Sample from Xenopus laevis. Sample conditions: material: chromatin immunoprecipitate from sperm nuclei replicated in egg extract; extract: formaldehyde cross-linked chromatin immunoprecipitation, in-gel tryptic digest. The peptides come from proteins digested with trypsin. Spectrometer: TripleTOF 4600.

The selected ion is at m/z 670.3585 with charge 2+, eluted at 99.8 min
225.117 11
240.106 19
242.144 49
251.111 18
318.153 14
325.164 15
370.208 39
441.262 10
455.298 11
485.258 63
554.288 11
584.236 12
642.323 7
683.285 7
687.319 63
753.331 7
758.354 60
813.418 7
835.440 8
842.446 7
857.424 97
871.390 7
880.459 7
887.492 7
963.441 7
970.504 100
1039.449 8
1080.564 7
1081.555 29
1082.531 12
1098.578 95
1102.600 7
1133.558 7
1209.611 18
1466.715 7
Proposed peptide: LQQLVASDYFR 99%
PTMs: none
Chemical formula: C61H94N16O18
Calculated mass: 1338.6932 Da
Error: +6.9 ppm
Intensity explained: 67%
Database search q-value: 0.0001
Precursor neutral mass: 1338.702 Da
Residues the ladder does not order: L1-Q2, S7-D8, Y9-R11
Peak labels: 485.258 y3 +YFR | 687.319 y5 +SD | 758.354 y6 +A | 857.424 y7 +V | 970.504 y8 +L | 1098.578 y9 +Q | 370.208 b3 +LQQ | 1080.564 y9-18 | 1081.555 y9-17 | 1209.611 y10-17